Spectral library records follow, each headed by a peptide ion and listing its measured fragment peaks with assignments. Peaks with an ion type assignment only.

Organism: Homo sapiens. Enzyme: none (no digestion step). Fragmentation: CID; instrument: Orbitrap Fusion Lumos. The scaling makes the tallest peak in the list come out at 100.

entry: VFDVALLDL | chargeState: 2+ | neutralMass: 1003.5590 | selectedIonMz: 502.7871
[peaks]
mz:229.117 int:9 (y2-H2O), mz:247.128 int:15 (y2)
mz:360.212 int:69 (y3), mz:461.238 int:10 (b4)
mz:473.297 int:10 (y4), mz:532.276 int:10 (b5)
mz:544.333 int:9 (y5), mz:645.360 int:100 (b6)
mz:758.443 int:26 (b7), mz:873.470 int:12 (b8)
$$$$
Certainty: confident